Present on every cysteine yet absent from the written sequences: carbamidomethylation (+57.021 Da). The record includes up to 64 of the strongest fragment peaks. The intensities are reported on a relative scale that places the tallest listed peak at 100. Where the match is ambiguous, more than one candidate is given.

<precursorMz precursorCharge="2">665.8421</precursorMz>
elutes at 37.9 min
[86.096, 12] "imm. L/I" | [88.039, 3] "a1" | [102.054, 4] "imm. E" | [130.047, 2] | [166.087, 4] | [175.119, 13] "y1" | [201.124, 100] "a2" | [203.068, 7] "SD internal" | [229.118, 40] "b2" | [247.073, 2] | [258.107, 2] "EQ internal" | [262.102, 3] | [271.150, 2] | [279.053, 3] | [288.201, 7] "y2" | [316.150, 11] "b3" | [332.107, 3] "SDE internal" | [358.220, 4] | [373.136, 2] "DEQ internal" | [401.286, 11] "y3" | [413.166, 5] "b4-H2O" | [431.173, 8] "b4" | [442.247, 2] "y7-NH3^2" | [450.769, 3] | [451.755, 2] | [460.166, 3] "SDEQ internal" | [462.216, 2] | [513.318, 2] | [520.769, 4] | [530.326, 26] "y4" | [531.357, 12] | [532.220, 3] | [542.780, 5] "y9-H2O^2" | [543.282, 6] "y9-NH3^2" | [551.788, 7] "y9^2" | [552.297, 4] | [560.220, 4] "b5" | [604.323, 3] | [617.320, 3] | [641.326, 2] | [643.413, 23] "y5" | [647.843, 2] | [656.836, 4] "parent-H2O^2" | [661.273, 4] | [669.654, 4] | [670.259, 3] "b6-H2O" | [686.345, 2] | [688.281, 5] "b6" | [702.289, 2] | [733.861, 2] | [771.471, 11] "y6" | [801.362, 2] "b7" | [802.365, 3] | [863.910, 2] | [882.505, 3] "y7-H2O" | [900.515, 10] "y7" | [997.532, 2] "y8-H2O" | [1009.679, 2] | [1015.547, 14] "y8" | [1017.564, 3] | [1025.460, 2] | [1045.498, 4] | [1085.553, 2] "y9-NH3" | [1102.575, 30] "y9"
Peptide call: DLSDEQIEILR, probability 99%
Modifications: none | Chemical formula: C56H95N15O22 | Precursor mass error: -6.0 ppm | Share of listed intensity explained: 81% | Cleavages seen: 9 of 10 | Protein: Small ribosomal subunit protein uS13 (rpsM, A0ABR6VE50) | Protein positions: 47-57 | Taxon: Pseudomonas taiwanensis | Observed mass: 1329.670 Da | Residues whose order the peaks leave open: D1-L2

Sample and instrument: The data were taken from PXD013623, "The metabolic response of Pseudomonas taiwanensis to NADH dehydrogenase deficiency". Source organism: Pseudomonas taiwanensis. Experimental condition: strain: VLB120; material: cells. Digested with trypsin. These spectra were measured on 6550 iFunnel Q-TOF LC/MS.